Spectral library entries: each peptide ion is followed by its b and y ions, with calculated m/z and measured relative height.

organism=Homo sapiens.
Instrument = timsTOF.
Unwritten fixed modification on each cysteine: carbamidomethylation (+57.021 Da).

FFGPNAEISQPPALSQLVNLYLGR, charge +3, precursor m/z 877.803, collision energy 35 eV
{232.140, 5034} y2
{345.224, 5938} y3
{508.288, 5615} y4
{581.833, 10000} y10++
{735.415, 3613} y6
{770.946, 7549} y14++
{834.483, 2129} y7
{876.425, 4324} b8
{878.491, 6582} y16++
{935.033, 8193} y17++
{947.567, 5225} y8
{1075.626, 6387} y9
{1091.516, 2129} b10

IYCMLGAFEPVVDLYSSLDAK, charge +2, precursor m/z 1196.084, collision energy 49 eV
{333.177, 9902} y3
{437.185, 10000} b3
{533.293, 6636} y5
{568.226, 5547} b4
{620.325, 5444} y6
{681.310, 3762} b5
{738.331, 9111} b6
{783.388, 7227} y7
{809.368, 7822} b7
{956.437, 9404} b8
{1011.499, 5742} y9
{1085.479, 8418} b9
{1281.601, 9009} b11
{1306.689, 3564} y12

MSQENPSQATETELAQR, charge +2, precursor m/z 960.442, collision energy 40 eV
{303.178, 5791} y2
{374.215, 10000} y3
{487.299, 8047} y4
{590.224, 4512} b5
{616.341, 3909} y5
{687.277, 8193} b6
{717.389, 9775} y6
{774.309, 5337} b7
{846.432, 3909} y7
{902.367, 5488} b8
{947.479, 2406} y8
{973.404, 5039} b9
{1018.516, 6768} y9
{1074.452, 2932} b10
{1146.575, 3308} y10
{1203.495, 3308} b11
{1304.542, 3760} b12
{1330.660, 3984} y12
{1433.585, 3909} b13

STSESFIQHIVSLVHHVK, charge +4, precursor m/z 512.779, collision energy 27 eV
{246.181, 6050} y2
{520.299, 6304} y4
{619.367, 9663} y5
{658.828, 6641} b12++
{705.422, 2605} y12++
{732.452, 10000} y6
{819.484, 7900} y7
{822.473, 3110} y14++
{886.994, 4453} y15++
{918.552, 8989} y8
{1017.464, 7227} b9
{1031.636, 3613} y9

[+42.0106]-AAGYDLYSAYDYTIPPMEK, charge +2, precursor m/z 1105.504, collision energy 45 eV
{405.177, 2551} b4
{520.204, 5571} b5
{601.301, 4900} y5
{633.288, 10000} b6
{796.351, 2954} b7
{815.433, 5640} y7
{954.420, 4026} b9
{978.496, 7451} y8
{1232.511, 4094} b11
{1256.587, 2214} y10
{1327.624, 4094} y11

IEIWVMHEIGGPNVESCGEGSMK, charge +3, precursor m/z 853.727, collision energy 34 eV
{243.134, 6465} b2
{356.218, 5591} b3
{365.185, 5591} y3
{384.654, 3232} y7++
{422.207, 5854} y4
{428.170, 4412} y8++
{455.236, 4412} b7++
{492.692, 4790} y9++
{519.758, 5972} b8++
{542.226, 2053} y10++
{542.297, 1406} b4
{551.249, 3574} y5
{576.299, 5249} b9++
{604.810, 2737} b10++
{608.271, 2206} y6
{633.321, 1749} b11++
{641.366, 3384} b5
{647.774, 10000} y12++
{676.284, 9316} y13++
{681.847, 4790} b12++
{704.795, 6694} y14++
{738.869, 2927} b13++
{761.337, 2281} y15++
{768.302, 3879} y7
{772.406, 2206} b6
{788.403, 9126} b14++
{825.859, 3574} y16++
{852.924, 4866} b15++
{855.333, 4829} y8
{894.388, 3157} y17++
{896.440, 2891} b16++
{909.465, 3613} b7
{959.908, 1103} y18++
{984.376, 4980} y9
{1004.966, 950} b18++
{1009.442, 2700} y19++
{1038.508, 3232} b8
{1083.445, 1445} y10
{1097.998, 3157} b20++
{1102.482, 5020} y20++
{1141.514, 989} b21++
{1151.592, 3042} b9
{1159.024, 6387} y21++
{1197.487, 1406} y11
{1207.035, 2546} b22++
{1208.613, 2129} b10
{1223.545, 2546} y22++
{1265.635, 1674} b11
{1294.540, 1825} y12
{1351.562, 2395} y13
{1408.583, 6538} y14
{1476.730, 1027} b13
{1521.667, 1293} y15
{1575.799, 2625} b14

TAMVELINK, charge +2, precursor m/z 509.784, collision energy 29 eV
{261.156, 10000} y2
{304.133, 4429} b3
{403.201, 2820} b4
{487.324, 7246} y4
{616.366, 2416} y5
{645.328, 3892} b6
{715.435, 5503} y6
{758.412, 4160} b7
{846.475, 8857} y7
{872.455, 2214} b8
{917.512, 4026} y8

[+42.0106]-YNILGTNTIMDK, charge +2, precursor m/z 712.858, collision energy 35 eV
{320.124, 7319} b2
{393.180, 4285} y3
{433.208, 10000} b3
{506.264, 4644} y4
{546.292, 3643} b4
{603.314, 2644} b5
{704.361, 3501} b6
{721.355, 1393} y6
{822.403, 2465} y7
{879.424, 4106} y8
{992.508, 7573} y9
{1105.592, 1071} y10
{1219.635, 1786} y11

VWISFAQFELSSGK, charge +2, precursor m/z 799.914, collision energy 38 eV
{286.155, 10000} b2
{291.166, 2593} y3
{378.198, 5562} y4
{399.239, 1700} b3
{486.271, 4092} b4
{491.282, 2391} y5
{620.325, 1383} y6
{633.340, 1383} b5
{704.377, 1700} b6
{767.393, 2998} y7
{832.435, 2018} b7
{895.452, 3545} y8
{966.489, 4583} y9
{979.504, 3169} b8
{1113.557, 4006} y10
{1200.589, 2162} y11
{1308.662, 692} b11
{1313.674, 4006} y12